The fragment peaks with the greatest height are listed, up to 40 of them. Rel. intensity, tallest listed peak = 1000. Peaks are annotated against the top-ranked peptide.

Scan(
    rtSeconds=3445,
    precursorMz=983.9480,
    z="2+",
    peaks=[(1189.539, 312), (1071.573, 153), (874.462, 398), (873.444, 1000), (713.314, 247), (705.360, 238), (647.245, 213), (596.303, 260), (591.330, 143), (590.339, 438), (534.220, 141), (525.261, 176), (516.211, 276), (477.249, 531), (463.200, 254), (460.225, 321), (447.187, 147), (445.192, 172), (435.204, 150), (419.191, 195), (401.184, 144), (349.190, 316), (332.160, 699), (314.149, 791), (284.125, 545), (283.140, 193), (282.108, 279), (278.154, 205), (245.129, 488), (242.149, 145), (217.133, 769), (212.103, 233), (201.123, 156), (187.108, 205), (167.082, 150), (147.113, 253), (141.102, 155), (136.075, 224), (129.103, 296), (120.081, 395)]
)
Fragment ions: 120.081 = imm F, 129.103 = y1-H2O, 147.113 = y1, 201.123 = IS internal, 217.133 = PF-CO internal, 242.149 = IQ internal, 245.129 = PF internal, 278.154 = y2, 282.108 = b3-H2O, 284.125 = DPA internal, 332.160 = y3-NH3, 349.190 = y3, 419.191 = a4, 447.187 = b4, 460.225 = y4-NH3, 463.200 = PFSM internal, 477.249 = y4, 516.211 = b5-H2O, 534.220 = b5, 590.339 = y5, 596.303 = PADIQA internal, 647.245 = b6-H2O, 705.360 = y6, 873.444 = y8, 1189.539 = y11
Assignment: DSPFSMISNDPADIQAMK (99%)
Molecular formula: C83H131N21O30S2 | Monoisotopic mass: 1965.8812 Da | Precursor error: +0.1 ppm | Intensity explained: 72% | Bonds covered: 10 of 17 | Precursor neutral mass: 1965.881 Da | Order taken from the database: D1-F4, M6-I7, S8-D10, P11-A12

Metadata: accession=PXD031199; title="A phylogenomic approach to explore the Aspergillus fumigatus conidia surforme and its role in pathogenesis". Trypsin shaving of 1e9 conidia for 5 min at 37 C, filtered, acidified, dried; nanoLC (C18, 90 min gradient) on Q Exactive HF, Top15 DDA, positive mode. Experimental condition: material: conidial surface peptides (trypsin shaving); medium: potato dextrose agar. The peptides come from proteins digested with trypsin. These spectra were measured on Q Exactive HF.